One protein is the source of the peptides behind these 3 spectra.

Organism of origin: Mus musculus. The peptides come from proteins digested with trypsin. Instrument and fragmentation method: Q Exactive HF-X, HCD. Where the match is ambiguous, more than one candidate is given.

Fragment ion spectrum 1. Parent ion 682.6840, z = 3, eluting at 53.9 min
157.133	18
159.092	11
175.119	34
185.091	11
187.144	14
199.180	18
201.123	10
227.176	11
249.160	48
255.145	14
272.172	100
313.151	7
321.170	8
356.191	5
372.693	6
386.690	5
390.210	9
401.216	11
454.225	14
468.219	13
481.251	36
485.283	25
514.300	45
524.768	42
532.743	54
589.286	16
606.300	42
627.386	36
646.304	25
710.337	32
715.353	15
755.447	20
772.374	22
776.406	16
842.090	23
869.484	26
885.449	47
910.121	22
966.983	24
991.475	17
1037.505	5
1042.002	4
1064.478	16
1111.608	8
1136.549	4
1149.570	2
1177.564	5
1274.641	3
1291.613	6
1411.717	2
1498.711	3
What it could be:
- LYSDRHYELNQLLEPR (almost certain, 99%)
Ions assigned:
* 175.119 = y1
* 272.172 = y2
* 401.216 = y3
* 514.300 = y4
* 627.386 = y5
* 755.447 = y6
* 869.484 = y7
* 1111.608 = y9
* 1411.717 = y11
* 885.449 = y14^2+
* 966.983 = y15^2+
* 772.374 = b6
* 386.690 = b6^2+
* 468.219 = b7^2+
* 1064.478 = b8
* 532.743 = b8^2+
* 1177.564 = b9
* 589.286 = b9^2+
* 1291.613 = b10
* 646.304 = b10^2+
* 710.337 = b11^2+
* 255.145 = y2-NH3
* 249.160 = a2
* 1149.570 = a9
* 199.180 = internal-LL-CO
* 227.176 = internal-LL
* 356.191 = internal-LNQ

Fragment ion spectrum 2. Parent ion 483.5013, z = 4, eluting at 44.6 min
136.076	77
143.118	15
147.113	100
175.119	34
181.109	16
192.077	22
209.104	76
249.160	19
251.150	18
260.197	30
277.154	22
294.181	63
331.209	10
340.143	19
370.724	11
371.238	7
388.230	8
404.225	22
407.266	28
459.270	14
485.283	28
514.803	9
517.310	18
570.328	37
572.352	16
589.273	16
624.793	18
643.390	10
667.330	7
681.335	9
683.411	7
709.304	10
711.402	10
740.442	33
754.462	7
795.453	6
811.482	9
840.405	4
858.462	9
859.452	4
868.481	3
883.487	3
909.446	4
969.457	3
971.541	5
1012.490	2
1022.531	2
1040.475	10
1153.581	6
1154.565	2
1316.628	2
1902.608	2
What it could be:
- AHMESNKHLEALYLFK (almost certain, 99%)
Ions assigned:
* 147.113 = y1
* 294.181 = y2
* 407.266 = y3
* 570.328 = y4
* 683.411 = y5
* 883.487 = y7
* 209.104 = b2
* 340.143 = b3
* 589.273 = b10^2+
* 624.793 = b11^2+
* 681.335 = b12^2+
* 277.154 = y2-NH3
* 181.109 = a2
* 251.150 = internal-HL
* 136.076 = immonium Y

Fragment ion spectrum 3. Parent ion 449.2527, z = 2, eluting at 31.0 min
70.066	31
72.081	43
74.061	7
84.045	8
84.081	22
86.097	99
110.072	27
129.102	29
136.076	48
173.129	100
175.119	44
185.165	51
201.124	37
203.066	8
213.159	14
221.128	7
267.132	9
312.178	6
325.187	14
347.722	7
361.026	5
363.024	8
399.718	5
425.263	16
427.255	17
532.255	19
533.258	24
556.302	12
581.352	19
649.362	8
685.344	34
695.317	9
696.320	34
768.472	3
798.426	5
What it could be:
- VIEMLHR (almost certain, 99%)
Ions assigned:
* 175.119 = y1
* 312.178 = y2
* 425.263 = y3
* 556.302 = y4
* 685.344 = y5
* 798.426 = y6
* 399.718 = y6^2+
* 213.159 = b2
* 185.165 = a2
* 72.081 = immonium V
* 84.045 = immonium E-H2O
* 86.097 = immonium L/I
* 110.072 = immonium H

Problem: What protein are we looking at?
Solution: Nuclear pore complex protein Nup98-Nup96 (Nup98, Q6PFD9).